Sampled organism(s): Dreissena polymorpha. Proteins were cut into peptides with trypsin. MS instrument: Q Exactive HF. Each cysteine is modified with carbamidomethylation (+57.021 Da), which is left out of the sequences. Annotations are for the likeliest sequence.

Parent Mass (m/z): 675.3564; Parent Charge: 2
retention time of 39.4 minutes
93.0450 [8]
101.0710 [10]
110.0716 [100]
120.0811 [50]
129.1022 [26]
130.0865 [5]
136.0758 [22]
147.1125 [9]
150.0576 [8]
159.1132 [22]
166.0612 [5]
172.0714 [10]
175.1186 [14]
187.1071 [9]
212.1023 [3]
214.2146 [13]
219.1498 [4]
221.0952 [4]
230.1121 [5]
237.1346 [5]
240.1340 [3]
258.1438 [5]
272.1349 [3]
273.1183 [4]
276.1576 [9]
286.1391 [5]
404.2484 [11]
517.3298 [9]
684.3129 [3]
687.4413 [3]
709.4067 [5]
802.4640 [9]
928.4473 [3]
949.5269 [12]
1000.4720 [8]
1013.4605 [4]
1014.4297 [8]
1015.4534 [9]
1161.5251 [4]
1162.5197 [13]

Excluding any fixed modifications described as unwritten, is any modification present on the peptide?
No, none to report.

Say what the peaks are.
101.0710 imm(Q)
120.0811 imm(F)
129.1022 y1-H2O
130.0865 y1-NH3
147.1125 y1
172.0714 b2
258.1438 y2-H2O
273.1183 b3
276.1576 y2
286.1391 internal-DAV
404.2484 y3
517.3298 y4
687.4413 y6
802.4640 y7
928.4473 b9-H2O
949.5269 y8

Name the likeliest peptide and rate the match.
GNTQFDAVIKEK 99%